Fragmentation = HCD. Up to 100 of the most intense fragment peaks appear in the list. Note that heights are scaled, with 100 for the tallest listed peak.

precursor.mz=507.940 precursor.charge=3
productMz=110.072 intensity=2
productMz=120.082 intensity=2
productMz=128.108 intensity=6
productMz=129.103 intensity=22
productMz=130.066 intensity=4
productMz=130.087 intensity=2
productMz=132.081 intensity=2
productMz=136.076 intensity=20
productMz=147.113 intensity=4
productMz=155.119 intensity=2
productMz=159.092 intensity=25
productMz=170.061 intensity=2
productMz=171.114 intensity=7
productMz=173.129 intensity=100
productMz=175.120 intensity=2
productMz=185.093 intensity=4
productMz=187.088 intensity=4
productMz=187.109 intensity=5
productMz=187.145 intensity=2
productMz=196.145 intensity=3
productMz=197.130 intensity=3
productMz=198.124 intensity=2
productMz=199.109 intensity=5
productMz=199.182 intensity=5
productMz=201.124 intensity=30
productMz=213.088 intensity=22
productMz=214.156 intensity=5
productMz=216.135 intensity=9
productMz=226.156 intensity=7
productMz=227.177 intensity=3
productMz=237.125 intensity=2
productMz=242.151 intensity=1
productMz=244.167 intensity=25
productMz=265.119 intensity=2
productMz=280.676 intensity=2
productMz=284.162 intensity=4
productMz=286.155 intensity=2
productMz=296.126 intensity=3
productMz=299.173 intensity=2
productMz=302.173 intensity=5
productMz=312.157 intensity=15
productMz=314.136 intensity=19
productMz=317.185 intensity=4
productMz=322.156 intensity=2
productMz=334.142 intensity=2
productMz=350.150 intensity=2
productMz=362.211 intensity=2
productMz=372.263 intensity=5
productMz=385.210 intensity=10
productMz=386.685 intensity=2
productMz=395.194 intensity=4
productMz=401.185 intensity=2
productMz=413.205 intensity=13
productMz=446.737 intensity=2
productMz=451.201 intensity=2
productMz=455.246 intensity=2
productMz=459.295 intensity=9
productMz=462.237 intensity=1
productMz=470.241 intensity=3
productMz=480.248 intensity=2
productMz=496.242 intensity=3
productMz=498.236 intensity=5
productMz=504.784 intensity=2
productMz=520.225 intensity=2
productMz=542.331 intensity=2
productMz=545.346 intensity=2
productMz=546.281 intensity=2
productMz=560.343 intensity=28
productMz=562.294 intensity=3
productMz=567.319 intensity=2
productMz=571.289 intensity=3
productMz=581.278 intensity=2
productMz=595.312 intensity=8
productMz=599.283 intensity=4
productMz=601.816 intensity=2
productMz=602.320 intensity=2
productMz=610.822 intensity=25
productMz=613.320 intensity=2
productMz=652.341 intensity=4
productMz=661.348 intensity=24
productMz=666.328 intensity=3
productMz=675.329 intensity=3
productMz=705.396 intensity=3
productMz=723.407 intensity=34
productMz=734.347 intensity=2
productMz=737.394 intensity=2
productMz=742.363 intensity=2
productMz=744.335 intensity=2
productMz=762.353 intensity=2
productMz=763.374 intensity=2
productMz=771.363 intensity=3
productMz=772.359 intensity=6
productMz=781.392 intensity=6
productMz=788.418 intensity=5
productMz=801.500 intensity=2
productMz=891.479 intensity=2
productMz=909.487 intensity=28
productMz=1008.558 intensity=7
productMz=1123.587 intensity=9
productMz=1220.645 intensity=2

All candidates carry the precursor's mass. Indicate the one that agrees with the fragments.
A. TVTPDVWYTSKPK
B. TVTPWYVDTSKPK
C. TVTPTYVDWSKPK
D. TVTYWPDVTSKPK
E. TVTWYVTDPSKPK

A, sequence TVTPDVWYTSKPK.

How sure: 0.99
Interpreted peaks: 129.103 (y_1-H2O), 130.087 (y_1-NH3), 136.076 (imm(Y)), 147.113 (y_1), 159.092 (imm(W)), 171.114 (internal-TP-CO), 173.129 (a_2), 185.093 (internal-PD-CO), 198.124 (internal-SK-H2O), 199.109 (internal-TP), 201.124 (b_2), 213.088 (internal-PD), 216.135 (internal-SK), 226.156 (y_2-H2O), 237.125 (internal-YT-CO), 244.167 (y_2), 265.119 (internal-YT), 280.676 (y_5^2), 284.162 (b_3-H2O), 286.155 (internal-VW), 296.126 (internal-TPD-H2O), 299.173 (internal-TSK-H2O), 302.173 (b_3), 312.157 (internal-PDV), 314.136 (internal-TPD), 317.185 (internal-TSK), 322.156 (internal-WY-CO), 350.150 (internal-WY), 362.211 (y_6^2), 372.263 (y_3), 401.185 (internal-DVW), 413.205 (internal-VTPD), 446.737 (y_7-NH3^2), 451.201 (internal-WYT), 455.246 (y_7^2), 459.295 (y_4), 480.248 (internal-YTSK), 496.242 (b_5-H2O), 498.236 (internal-PDVW), 504.784 (y_8^2), 542.331 (y_5-H2O), 560.343 (y_5), 562.294 (y_9^2), 595.312 (b_6-H2O), 601.816 (y_10-H2O^2), 602.320 (y_10-H2O^2 M+1), 610.822 (y_10^2), 613.320 (b_6), 652.341 (y_11-H2O^2), 661.348 (y_11^2), 705.396 (y_6-H2O), 723.407 (y_6), 762.353 (internal-PDVWYT), 781.392 (b_7-H2O), 891.479 (y_7-H2O), 909.487 (y_7), 1008.558 (y_8), 1123.587 (y_9), 1220.645 (y_10)